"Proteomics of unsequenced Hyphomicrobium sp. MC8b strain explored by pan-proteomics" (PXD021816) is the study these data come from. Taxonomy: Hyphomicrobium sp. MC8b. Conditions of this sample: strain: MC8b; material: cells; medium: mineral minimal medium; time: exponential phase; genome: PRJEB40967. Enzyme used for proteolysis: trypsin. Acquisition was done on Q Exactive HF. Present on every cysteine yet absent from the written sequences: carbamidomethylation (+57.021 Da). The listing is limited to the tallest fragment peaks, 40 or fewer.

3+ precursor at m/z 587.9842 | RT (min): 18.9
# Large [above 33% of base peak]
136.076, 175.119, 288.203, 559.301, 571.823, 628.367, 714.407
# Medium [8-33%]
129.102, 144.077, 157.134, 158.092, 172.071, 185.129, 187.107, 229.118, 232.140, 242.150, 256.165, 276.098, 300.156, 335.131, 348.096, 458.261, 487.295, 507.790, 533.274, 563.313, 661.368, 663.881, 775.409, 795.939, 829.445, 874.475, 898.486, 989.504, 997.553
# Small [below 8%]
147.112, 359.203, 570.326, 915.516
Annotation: {"175.119": "y1", "359.203": "y3", "487.295": "y4", "915.516": "y9", "458.261": "y9(2+)", "507.790": "y10(2+)", "571.823": "y11(2+)", "628.367": "y12(2+)", "663.881": "y13(2+)", "714.407": "y14(2+)", "795.939": "y15(2+)", "172.071": "b2", "335.131": "b3", "158.092": "y1-17", "898.486": "y9-17", "997.553": "y10-17", "563.313": "y11-17(2+)", "144.077": "a2", "157.134": "internal-AI-28", "185.129": "internal-AI", "242.150": "internal-IQ", "136.076": "Imm-Y"}
Best candidate: NGYTAIQVGGGTRKPSR, probability 99%
Mods: none; Formula: C74H124N26O24; Precursor mass error: +1.5 ppm; Precursor neutral mass: 1760.931 Da